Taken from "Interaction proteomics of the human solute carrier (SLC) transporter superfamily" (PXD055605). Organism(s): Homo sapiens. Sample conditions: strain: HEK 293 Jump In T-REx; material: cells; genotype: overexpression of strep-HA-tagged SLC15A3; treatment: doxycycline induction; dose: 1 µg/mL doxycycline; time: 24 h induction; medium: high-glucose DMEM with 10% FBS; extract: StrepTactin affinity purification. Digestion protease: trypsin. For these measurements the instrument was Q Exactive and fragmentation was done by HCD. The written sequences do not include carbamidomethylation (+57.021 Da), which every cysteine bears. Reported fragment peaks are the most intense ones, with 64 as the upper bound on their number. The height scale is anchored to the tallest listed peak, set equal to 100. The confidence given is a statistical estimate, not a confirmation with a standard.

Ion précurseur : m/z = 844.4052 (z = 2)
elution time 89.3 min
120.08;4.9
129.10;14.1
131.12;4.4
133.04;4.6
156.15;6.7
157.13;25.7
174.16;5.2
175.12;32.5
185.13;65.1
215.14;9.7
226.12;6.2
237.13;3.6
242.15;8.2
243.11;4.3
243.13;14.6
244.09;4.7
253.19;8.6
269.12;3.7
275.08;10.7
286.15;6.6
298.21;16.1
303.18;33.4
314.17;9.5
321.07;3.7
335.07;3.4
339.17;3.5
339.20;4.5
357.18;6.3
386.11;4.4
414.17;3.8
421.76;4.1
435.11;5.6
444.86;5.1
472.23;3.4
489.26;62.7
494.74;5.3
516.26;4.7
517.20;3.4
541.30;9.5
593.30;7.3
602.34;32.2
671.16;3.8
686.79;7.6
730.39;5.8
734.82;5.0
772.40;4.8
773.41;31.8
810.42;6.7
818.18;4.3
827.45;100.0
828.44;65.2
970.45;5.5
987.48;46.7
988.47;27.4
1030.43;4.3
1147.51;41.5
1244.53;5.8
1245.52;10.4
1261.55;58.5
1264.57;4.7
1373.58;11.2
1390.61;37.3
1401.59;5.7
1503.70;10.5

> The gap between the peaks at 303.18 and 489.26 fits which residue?
It works out to 186.08, which fits tryptophan (W) (residue mass 186.08).

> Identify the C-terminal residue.
R = arginine.

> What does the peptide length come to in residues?
Residue count: 13.

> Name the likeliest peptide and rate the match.
LALQ(deam)NCCPQLWQR
Confidence in the match: confident

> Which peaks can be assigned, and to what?
133.04 -> immonium C(cam), 157.13 -> a2, 175.12 -> y1, 185.13 -> b2, 215.14 -> internal LQ(deam)-CO, 226.12 -> internal PQ, 242.15 -> internal QL, 243.13 -> internal LQ(deam), 244.09 -> internal Q(deam)N, 275.08 -> internal NC, 286.15 -> y2-NH3, 298.21 -> b3, 303.18 -> y2, 314.17 -> internal ALQ(deam), 321.07 -> internal CC, 339.20 -> internal PQL, 357.18 -> internal LQ(deam)N, 435.11 -> internal NCC, 472.23 -> y3-NH3, 489.26 -> y3, 541.30 -> b5, 602.34 -> y4, 730.39 -> y5, 810.42 -> y6-NH3, 827.45 -> y6, 970.45 -> y7-NH3, 987.48 -> y7, 1147.51 -> y8, 1244.53 -> y9-NH3, 1261.55 -> y9, 1373.58 -> y10-NH3, 1390.61 -> y10, 1503.70 -> y11

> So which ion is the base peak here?
m/z 827.45 is due to y6, that is, the last 6 residues (PQLWQR), charge 1+.

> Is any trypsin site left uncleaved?
No missed sites.